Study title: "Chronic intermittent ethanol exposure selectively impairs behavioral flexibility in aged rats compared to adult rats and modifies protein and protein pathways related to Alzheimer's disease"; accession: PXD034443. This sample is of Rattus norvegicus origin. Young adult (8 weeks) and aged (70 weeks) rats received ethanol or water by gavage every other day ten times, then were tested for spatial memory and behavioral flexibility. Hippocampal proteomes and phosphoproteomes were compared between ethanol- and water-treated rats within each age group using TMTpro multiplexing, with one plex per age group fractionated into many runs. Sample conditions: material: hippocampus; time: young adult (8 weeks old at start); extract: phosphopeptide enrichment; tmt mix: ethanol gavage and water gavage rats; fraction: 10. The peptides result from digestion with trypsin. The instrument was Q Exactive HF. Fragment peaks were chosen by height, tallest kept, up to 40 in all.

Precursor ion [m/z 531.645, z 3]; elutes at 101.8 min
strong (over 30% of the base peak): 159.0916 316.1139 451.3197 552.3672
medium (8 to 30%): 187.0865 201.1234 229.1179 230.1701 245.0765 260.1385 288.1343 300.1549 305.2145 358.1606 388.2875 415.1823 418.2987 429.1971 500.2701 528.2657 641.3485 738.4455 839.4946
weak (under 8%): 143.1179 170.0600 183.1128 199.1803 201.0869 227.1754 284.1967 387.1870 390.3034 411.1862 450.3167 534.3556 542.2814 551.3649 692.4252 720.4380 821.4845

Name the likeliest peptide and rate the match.
* IDEAVLITWTK[TMTpro] - almost certain

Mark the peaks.
159.0916,immonium W
552.3672,y2+
451.3197,y1+
316.1139,internal DEA
415.1823,internal DEAV
528.2657,b5+
738.4455,y3+
429.1971,b4+
245.0765,internal DE
229.1179,b2+
305.2145,tag ion
260.1385,internal TW-CO
201.1234,a2+
839.4946,y4+
300.1549,internal EAV
288.1343,internal TW
500.2701,a5+
358.1606,b3+
641.3485,b6+
201.0869,internal EA
199.1803,internal LI-CO
284.1967,internal AVL
821.4845,y4-H2O+
411.1862,b4-H2O+
720.4380,y3-H2O+
534.3556,y2-H2O+
227.1754,internal LI

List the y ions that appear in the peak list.
y1, y2, y3 and y4.

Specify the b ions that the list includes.
b2, b3, b4, b5 and b6.

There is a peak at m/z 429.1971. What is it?
Peak at m/z 429.1971, assigned b4+: the first 4 residues (IDEA), charge 1+.

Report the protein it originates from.
Hexokinase-1 (Hk1, P05708), residues 163 to 173.